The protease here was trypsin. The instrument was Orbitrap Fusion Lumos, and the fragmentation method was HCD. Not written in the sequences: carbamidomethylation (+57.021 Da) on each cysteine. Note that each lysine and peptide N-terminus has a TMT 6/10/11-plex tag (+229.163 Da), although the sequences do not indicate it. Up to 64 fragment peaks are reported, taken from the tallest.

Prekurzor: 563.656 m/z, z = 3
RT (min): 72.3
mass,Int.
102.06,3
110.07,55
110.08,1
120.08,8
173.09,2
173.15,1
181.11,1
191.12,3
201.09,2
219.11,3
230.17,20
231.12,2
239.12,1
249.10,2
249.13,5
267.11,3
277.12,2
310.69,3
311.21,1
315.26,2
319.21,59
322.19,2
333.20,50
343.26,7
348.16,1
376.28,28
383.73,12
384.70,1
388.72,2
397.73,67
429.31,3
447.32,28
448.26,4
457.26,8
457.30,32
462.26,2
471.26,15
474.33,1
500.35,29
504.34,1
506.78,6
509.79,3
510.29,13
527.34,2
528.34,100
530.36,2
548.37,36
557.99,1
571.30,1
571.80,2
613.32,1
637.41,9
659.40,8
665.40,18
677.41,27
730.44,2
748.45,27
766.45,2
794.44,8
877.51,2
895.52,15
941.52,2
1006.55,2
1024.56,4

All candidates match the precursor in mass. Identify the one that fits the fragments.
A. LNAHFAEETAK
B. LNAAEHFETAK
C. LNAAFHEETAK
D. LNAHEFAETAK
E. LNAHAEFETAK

Chosen: D (LNAHEFAETAK). Count the b and y ions that match: 12 for A, 9 for B, 9 for C, 19 for D and 12 for E.

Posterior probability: 0.99
Interpreted peaks:
b3 528.34
b5^2 397.73
imm H 110.07
b4^2 333.20
y3 548.37
b2 457.30
a3 500.35
y1 376.28
y2 447.32
y4 677.41
y5 748.45
cleaved tag 230.17
b4 665.40
y6 895.52
b6^2 471.26
a4 637.41
b5 794.44
imm F 120.08
y4-H2O 659.40
b1 343.26
b7^2 506.78
internal EF-CO 249.13
y7 1024.56
y6^2 448.26
imm E 102.06
internal FA 219.11
internal HE 267.11
a2 429.31
internal FA-CO 191.12
a1 315.26
y5-H2O 730.44
internal EF 277.12
internal AE 201.09
a5 766.45
b8^2 isotope 571.80
y3-H2O 530.36
y7-H2O 1006.55
y6-H2O 877.51
b6 941.52
b5-H2O^2 388.72
b6-H2O^2 462.26
internal HE-H2O 249.10
internal TA 173.09
b8^2 571.30
internal EFA 348.16
internal HE-CO 239.12